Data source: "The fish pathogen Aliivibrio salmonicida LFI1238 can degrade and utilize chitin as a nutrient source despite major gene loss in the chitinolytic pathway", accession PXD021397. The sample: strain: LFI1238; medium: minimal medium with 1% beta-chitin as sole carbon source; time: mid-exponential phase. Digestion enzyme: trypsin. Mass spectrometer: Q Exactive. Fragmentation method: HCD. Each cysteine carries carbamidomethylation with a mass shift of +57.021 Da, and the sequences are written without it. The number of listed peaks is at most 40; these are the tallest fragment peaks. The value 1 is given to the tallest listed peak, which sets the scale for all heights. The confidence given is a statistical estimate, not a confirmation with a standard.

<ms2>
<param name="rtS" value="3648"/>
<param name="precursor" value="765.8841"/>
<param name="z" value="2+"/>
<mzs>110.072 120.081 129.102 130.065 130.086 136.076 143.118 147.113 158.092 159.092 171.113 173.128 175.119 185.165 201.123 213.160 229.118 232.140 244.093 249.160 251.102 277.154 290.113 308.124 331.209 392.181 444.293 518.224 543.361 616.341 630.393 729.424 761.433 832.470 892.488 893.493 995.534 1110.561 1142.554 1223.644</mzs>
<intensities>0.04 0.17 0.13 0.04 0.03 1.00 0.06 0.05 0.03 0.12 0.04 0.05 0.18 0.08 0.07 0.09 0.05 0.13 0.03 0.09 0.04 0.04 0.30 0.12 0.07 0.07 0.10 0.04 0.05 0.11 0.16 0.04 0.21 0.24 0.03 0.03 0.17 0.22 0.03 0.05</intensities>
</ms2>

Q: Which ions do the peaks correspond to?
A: 136.076: Y immonium, 158.092: y1-NH3, 175.119: y1, 185.165: int(VI-CO), 201.123: int(LD-CO), 213.160: int(VI), 229.118: int(LD), 232.140: y2, 249.160: int(YL-CO), 251.102: int(SY), 277.154: int(YL), 290.113: b3-H2O, 308.124: b3, 331.209: y3, 392.181: int(YLD), 444.293: y4, 518.224: b5-H2O, 543.361: y5, 630.393: y6, 761.433: y7, 832.470: y8, 995.534: y9, 1110.561: y10, 1223.644: y11

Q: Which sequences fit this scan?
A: GSYLDYAMSVIVGR
Confidence: very high, 99%
Lower-ranked matches: -